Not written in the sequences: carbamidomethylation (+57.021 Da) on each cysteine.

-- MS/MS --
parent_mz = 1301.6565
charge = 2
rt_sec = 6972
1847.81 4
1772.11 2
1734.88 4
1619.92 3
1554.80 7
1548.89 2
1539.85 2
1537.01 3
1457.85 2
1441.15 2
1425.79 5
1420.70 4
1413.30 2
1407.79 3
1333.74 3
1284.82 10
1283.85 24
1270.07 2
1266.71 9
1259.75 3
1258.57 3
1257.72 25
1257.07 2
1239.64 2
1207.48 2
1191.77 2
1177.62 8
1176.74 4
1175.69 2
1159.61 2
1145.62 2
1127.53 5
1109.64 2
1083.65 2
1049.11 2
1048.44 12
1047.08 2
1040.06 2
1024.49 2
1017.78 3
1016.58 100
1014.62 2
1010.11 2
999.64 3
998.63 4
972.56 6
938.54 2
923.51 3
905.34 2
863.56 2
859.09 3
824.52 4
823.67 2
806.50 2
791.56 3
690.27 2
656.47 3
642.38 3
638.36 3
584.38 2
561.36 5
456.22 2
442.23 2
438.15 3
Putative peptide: no reliable match
Measured neutral mass: 2601.298 Da

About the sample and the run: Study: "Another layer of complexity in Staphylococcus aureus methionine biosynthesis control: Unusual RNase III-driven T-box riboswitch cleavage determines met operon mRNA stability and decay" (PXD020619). The sample material stems from Staphylococcus aureus subsp. aureus str. Newman. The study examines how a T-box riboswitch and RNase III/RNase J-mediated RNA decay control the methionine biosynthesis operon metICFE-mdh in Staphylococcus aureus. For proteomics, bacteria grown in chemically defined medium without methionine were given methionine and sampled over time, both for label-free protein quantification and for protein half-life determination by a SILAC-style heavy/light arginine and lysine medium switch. Conditions of this sample: strain: Newman; material: cells; medium: chemically defined medium without methionine; treatment: methionine addition after methionine deprivation; dose: 10 mM methionine; time: 60 min after methionine addition; method: Orbitrap Elite, label-free. Peptides were produced with trypsin as the protease. Fragmented by CID. Fragment tolerance: 0.5 m/z.